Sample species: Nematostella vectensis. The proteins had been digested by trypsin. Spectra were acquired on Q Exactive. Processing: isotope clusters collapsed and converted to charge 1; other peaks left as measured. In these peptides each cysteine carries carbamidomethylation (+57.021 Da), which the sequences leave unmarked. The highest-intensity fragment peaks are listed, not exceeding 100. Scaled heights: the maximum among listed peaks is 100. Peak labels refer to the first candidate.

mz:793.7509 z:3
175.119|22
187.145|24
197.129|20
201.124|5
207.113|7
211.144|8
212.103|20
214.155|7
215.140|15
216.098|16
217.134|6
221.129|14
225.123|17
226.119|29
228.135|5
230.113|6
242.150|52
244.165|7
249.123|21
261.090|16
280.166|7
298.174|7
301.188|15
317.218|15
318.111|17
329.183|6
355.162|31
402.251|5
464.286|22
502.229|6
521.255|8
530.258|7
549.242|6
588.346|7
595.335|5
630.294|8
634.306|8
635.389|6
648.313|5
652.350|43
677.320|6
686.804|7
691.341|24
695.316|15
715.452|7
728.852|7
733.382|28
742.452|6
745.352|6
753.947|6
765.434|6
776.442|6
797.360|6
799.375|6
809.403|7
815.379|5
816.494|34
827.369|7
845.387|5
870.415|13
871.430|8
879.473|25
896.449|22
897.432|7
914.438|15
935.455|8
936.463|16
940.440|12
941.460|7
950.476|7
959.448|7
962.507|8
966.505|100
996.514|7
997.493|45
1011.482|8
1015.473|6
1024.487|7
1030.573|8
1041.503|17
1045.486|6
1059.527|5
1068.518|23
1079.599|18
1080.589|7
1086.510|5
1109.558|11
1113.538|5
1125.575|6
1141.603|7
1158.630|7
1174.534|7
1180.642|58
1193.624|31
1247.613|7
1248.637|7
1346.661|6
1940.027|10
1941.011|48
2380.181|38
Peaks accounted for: y3 = 317.218, y4 = 464.286, y5 = 595.335, y6 = 652.350, y7 = 765.434, y8 = 879.473, y9 = 966.505, y10 = 1079.599, y11 = 1180.642, b2 = 242.150, b7 = 871.430, b10 = 1086.510, b2-NH3 = 225.123, b10-H2O = 1068.518, a2 = 214.155, internal GGT = 216.098, internal GGTI = 329.183, internal PQE = 355.162, internal PQEF = 502.229
Assignment: LQPQEFQGGTITISNLGMFGIK 0.99
PTMs: none
Chemical formula: C107H171N27O32S
Intensity explained: 33%
Backbone bonds with an ion: 12 of 21
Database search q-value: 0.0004
Source protein: Acetyltransferase component of pyruvate dehydrogenase complex (NEMVEDRAFT_v1g227398, A7SQK2)
Position in protein: 321-342
Taxon: Nematostella vectensis
Stretches of unproven order: L1-Q2, P3-Q7, G8-T10, G20-K22